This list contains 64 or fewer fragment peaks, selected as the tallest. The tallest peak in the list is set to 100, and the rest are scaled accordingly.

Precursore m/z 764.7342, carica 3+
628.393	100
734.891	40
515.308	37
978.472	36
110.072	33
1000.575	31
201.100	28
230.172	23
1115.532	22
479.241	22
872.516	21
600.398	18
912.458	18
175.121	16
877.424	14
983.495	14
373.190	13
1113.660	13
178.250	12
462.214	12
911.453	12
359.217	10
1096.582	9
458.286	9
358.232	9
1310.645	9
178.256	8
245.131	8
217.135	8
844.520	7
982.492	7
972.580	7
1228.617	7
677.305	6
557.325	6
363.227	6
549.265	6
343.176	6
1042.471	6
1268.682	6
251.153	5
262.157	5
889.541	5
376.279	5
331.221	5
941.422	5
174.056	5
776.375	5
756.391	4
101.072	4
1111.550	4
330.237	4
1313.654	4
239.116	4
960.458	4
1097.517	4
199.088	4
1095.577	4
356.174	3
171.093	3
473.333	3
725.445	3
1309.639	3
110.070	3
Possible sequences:
- [TMT6plex]-EVGLPFQIHTTVM[Oxidation]DW[Trp->Kynurenin]NR | fairly high
Modifications: a TMT 6/10/11-plex tag on the N-terminus, oxidation on M13 and oxidation to kynurenine on W15; Theoretical neutral mass: 2291.1571 Da; Matched intensity: 66%; From protein: Radical SAM domain protein (Dhaf_3350, B8G2L8); Residues: 136-152; Species: Desulfitobacterium hafniense; Neutral mass: 2291.181 Da; Order taken from the database: T11-D14, W15-N16
Peak labels: Imm-Q at 101.07, Imm-H at 110.07, y1 at 175.12, internal PF-CO at 217.14, intact tag at 230.17, internal HT at 239.12, internal PF at 245.13, internal IH at 251.15, a1 at 331.22, b1 at 359.22, internal PFQ at 373.19, b2 at 458.29, y3-NH3 at 462.21, y3 at 479.24, b3 at 515.31, a4 at 600.40, b4 at 628.39, y5-CH4SO at 677.31, b5 at 725.45, y6-CH4SO at 776.38, a6 at 844.52, b6 at 872.52, y7-CH4SO at 877.42, y7 at 941.42, a7 at 972.58, y8-CH4SO at 978.47, b7 at 1000.58, y8 at 1042.47, b8 at 1113.66, y9-CH4SO at 1115.53, y10-CH4SO at 1228.62

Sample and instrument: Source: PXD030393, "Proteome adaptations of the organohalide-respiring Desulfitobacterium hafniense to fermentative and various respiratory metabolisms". The sample was taken from Desulfitobacterium hafniense DCB-2. Experimental condition: strain: DCB-2; material: cells; extract: OFF-Gel peptide fraction; fraction: 05. Cleavage enzyme: trypsin. Instrument and fragmentation method: Orbitrap Fusion Lumos, HCD.